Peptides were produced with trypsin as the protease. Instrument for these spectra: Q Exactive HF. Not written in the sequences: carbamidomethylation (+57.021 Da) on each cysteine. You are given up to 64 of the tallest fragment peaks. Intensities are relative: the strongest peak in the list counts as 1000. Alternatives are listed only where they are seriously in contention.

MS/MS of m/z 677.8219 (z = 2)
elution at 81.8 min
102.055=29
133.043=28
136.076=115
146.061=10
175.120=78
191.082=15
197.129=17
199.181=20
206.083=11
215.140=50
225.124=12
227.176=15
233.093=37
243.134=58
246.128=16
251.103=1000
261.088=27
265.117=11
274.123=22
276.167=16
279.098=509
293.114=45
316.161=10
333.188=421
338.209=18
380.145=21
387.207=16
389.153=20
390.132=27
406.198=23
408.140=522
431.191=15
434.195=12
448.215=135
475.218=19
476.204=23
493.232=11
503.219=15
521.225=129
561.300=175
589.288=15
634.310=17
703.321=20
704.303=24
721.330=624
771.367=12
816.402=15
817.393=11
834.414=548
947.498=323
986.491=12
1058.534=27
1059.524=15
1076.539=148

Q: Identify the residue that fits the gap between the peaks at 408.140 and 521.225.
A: The separation is 113.085, consistent with leucine or isoleucine (L/I) at residue mass 113.084.

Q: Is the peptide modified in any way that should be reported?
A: No, none to report.

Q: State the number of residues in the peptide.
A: 11 residues.

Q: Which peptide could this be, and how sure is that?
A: DYELLCLDGTR (0.99)

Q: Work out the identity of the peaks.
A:
mz,ion
251.10,a2
721.33,y6
834.41,y7
408.14,b3
279.10,b2
333.19,y3
947.50,y8
561.30,y5
1076.54,y9
448.22,y4
521.23,b4
136.08,imm Y
175.12,y1
243.13,internal-EL
215.14,internal-EL-CO
293.11,internal-YE
102.06,imm E
133.04,imm C(cam)
261.09,b2-H2O
1058.53,y9-H2O
390.13,b3-H2O
704.30,y6-NH3
406.20,internal-YEL
274.12,internal-LC
380.15,a3
199.18,internal-LL-CO
703.32,y6-H2O
634.31,b5
387.21,internal-LLC
276.17,y2
246.13,internal-LC-CO
816.40,y7-H2O
227.18,internal-LL
431.19,y4-NH3
1059.52,y9-NH3
503.22,b4-H2O
225.12,internal-EL-H2O
493.23,a4
817.39,y7-NH3
265.12,internal-YE-CO
316.16,y3-NH3